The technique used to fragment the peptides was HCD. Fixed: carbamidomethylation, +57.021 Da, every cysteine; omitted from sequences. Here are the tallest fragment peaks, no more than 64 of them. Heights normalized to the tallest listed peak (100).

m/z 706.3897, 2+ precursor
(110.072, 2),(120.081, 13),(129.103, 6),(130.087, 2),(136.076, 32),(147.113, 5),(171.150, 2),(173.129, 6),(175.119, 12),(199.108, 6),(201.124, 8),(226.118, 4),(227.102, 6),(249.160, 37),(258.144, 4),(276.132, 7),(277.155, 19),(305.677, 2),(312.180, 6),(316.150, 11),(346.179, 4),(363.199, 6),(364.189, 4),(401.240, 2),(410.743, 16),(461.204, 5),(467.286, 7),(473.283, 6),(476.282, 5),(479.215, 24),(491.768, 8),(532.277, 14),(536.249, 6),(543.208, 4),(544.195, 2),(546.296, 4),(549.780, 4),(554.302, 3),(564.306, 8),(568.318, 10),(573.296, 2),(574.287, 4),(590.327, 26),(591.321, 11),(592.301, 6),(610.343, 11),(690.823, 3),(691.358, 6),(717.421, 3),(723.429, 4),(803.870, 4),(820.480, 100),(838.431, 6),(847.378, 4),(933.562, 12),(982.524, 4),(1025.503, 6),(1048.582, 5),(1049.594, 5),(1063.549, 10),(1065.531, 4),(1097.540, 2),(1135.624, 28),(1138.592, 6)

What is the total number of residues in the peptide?
12 amino acid residues.

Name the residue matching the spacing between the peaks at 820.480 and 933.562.
The residue matching the gap of 113.082 is leucine or isoleucine (L/I), residue mass 113.084.

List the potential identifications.
YLSDIPIHNALR (99%)

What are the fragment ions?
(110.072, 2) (Imm-H),(120.081, 13) (?),(129.103, 6) (?),(130.087, 2) (?),(136.076, 32) (Imm-Y),(147.113, 5) (?),(171.150, 2) (?),(173.129, 6) (int LS-CO),(175.119, 12) (y1),(199.108, 6) (?),(201.124, 8) (int LS),(226.118, 4) (?),(227.102, 6) (?),(249.160, 37) (a2),(258.144, 4) (?),(276.132, 7) (?),(277.155, 19) (b2),(305.677, 2) (?),(312.180, 6) (?),(316.150, 11) (int LSD),(346.179, 4) (b3-H2O),(363.199, 6) (?),(364.189, 4) (b3),(401.240, 2) (?),(410.743, 16) (y7²⁺),(461.204, 5) (b4-H2O),(467.286, 7) (y8²⁺),(473.283, 6) (y4),(476.282, 5) (?),(479.215, 24) (b4),(491.768, 8) (?),(532.277, 14) (?),(536.249, 6) (?),(543.208, 4) (?),(544.195, 2) (?),(546.296, 4) (?),(549.780, 4) (?),(554.302, 3) (?),(564.306, 8) (a5),(568.318, 10) (y10²⁺),(573.296, 2) (?),(574.287, 4) (b5-H2O),(590.327, 26) (?),(591.321, 11) (?),(592.301, 6) (b5),(610.343, 11) (y5),(690.823, 3) (?),(691.358, 6) (?),(717.421, 3) (?),(723.429, 4) (y6),(803.870, 4) (?),(820.480, 100) (y7),(838.431, 6) (?),(847.378, 4) (?),(933.562, 12) (y8),(982.524, 4) (?),(1025.503, 6) (?),(1048.582, 5) (?),(1049.594, 5) (?),(1063.549, 10) (?),(1065.531, 4) (?),(1097.540, 2) (?),(1135.624, 28) (y10),(1138.592, 6) (?)

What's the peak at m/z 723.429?
The identity of the m/z 723.429 peak is y6: the last 6 residues (IHNALR), charge 1+.

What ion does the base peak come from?
What appears at m/z 820.480 is y7, namely the last 7 residues (PIHNALR), charge 1+.